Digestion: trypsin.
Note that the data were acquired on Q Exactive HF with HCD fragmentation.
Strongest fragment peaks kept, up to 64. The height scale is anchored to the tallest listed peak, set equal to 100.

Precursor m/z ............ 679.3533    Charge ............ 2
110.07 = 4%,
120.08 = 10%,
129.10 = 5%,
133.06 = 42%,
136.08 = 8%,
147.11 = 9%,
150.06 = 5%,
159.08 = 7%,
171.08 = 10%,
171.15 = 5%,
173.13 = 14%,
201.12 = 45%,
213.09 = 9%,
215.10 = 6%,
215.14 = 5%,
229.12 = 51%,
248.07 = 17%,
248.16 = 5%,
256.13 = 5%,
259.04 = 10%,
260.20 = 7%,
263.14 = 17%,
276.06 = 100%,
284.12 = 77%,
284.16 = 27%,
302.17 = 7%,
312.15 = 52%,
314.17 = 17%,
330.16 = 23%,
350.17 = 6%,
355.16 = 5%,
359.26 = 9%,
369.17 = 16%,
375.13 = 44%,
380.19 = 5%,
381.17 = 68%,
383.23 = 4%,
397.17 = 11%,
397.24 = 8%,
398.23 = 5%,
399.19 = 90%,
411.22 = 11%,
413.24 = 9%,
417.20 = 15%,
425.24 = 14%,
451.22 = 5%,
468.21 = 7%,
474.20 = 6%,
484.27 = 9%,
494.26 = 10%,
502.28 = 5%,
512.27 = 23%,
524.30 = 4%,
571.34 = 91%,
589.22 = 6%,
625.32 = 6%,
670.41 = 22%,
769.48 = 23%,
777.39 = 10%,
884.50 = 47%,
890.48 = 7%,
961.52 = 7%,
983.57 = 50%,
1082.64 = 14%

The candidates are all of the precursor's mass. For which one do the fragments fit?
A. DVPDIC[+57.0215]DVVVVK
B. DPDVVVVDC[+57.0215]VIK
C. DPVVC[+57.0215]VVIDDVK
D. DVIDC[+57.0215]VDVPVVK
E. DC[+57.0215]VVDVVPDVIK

Candidate E.

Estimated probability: 0.99
Explained peaks: 276.06 is b2; 571.34 is y5; 312.15 is int(VPD); 983.57 is y9; 884.50 is y8; 375.13 is b3; 769.48 is y7; 670.41 is y6; 314.17 is int(VVD); 248.07 is a2; 1082.64 is y10; 425.24 is int(PDVI); 411.22 is int(DVVP); 413.24 is int(VVDV); 359.26 is y3; 147.11 is y1; 260.20 is y2; 589.22 is b5; 474.20 is b4; 129.10 is y1-H2O